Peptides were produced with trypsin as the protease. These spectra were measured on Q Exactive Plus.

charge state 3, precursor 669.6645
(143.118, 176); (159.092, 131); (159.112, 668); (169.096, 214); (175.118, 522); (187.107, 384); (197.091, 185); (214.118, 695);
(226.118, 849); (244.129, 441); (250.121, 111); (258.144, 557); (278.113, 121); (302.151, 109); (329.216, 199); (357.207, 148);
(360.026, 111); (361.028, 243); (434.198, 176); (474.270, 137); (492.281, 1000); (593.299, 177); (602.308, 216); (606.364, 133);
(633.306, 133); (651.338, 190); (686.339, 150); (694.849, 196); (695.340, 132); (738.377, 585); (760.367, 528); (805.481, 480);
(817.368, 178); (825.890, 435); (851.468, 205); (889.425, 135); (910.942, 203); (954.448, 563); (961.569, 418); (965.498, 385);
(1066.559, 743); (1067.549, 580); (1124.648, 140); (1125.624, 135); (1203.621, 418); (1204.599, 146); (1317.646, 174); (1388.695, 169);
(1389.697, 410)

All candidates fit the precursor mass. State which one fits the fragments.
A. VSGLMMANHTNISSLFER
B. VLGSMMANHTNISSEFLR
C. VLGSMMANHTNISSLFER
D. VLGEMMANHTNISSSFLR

A: VSGLMMANHTNISSLFER. b and y ions matched: 19 for A, 15 for B, 16 for C and 2 for D.

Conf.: very high, 99%
Annotated peaks: 175.12: y1 | 226.12: y3 2+ | 651.34: y5 | 738.38: y6 | 851.47: y7 | 965.50: y8 | 1066.56: y9 | 1203.62: y10 | 602.31: y10 2+ | 1317.65: y11 | 1388.70: y12 | 694.85: y12 2+ | 760.37: y13 2+ | 825.89: y14 2+ | 910.94: y16 2+ | 954.45: y17 2+ | 187.11: b2 | 244.13: b3 | 357.21: b4 | 434.20: y3-NH3 | 593.30: y10-H2O 2+ | 686.34: y12-NH3 2+ | 817.37: y14-NH3 2+ | 169.10: b2-H2O | 159.11: a2 | 329.22: a4 | 258.14: internal SGL | 302.15: internal GLM